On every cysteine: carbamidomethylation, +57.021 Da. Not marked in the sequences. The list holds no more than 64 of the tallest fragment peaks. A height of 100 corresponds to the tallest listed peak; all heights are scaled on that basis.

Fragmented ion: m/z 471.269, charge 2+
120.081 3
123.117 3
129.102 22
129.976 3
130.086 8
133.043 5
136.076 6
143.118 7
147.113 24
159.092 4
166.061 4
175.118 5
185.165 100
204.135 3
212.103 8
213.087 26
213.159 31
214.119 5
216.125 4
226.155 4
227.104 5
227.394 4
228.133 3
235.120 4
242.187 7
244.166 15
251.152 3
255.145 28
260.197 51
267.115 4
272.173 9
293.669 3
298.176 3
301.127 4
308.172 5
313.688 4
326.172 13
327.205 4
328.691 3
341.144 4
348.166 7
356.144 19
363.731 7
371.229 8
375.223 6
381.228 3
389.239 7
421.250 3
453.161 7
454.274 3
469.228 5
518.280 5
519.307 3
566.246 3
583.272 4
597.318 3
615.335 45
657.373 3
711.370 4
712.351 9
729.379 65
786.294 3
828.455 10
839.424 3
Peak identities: 129.102 y1-H2O, 130.086 y1-NH3, 147.113 y1, 185.165 a2, 212.103 int. NP, 213.159 b2, 214.119 int. VN, 227.104 int. PE, 242.187 y2-H2O, 260.197 y2, 308.172 y5++, 327.205 b3, 341.144 int. NPE, 356.144 int. PEE, 371.229 y3-H2O, 389.239 y3, 469.228 int. PEEL, 518.280 y4, 615.335 y5, 711.370 y6-H2O, 712.351 y6-NH3, 729.379 y6, 828.455 y7
What it could be: {"LVNPEELK": "firm"}
Modifications: none
Formula: C42H72N10O14
Theoretical neutral mass: 940.5229 Da
Matched intensity: 66%
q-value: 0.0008
Source protein: ATP-dependent protease ATPase subunit HslU (hslU, P0A6H6)
Location: 233-240
Protein's organism: Escherichia coli
Stretches of unproven order: none

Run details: The study covers Escherichia coli and Saccharomyces cerevisiae. The proteins had been digested by trypsin. Mass spectrometer: Orbitrap Exploris 480. Fragmentation method: HCD.